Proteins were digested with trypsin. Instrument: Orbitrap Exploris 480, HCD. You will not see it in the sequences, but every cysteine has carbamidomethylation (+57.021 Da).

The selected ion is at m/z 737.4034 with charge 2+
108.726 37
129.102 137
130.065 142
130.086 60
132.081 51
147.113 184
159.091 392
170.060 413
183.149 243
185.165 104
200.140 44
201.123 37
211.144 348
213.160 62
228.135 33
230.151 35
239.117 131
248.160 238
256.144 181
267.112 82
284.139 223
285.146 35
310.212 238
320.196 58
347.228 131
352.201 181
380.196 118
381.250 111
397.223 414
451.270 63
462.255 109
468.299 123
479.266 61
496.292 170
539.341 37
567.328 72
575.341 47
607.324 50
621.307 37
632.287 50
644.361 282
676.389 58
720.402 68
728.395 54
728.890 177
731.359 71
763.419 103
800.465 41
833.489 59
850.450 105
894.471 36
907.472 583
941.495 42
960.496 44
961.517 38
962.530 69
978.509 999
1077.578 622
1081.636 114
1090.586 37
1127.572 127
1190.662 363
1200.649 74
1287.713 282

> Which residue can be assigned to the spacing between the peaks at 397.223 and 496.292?
With a residue mass of 99.068, valine (V) matches the gap of 99.069.

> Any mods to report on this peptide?
None to report.

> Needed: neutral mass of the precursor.
Subtract 1.00728 from the m/z and multiply the result by 2: 1472.792 Da.

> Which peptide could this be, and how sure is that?
WPLVAGSSTLDVTK
Estimated probability: 99%

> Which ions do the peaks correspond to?
y1 147.113
y2 248.160
y3 347.228
y4 462.255
y5 575.341
y6 676.389
y7 763.419
y8 850.450
y9 907.472
y10 978.509
y11 1077.578
y12 1190.662
y13 1287.713
y13²⁺ 644.361
b2 284.139
b3 397.223
b4 496.292
b5 567.328
b11 1127.572
y1-H2O 129.102
y1-NH3 130.086
y2-H2O 230.151
y10-H2O 960.496
a2 256.144
a4 468.299
prec-H2O²⁺ 728.395
prec-NH3²⁺ 728.890
internal PL-CO 183.149
internal LV-CO 185.165
internal VT 201.123
internal PL 211.144
internal LV 213.160
internal VAG 228.135
internal PLV 310.212
internal PLVA 381.250
imm(W) 159.091

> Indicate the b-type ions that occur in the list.
b2, b3, b4, b5 and b11.

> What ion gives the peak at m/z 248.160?
m/z 248.160 is y2: the last 2 residues (TK), charge 1+.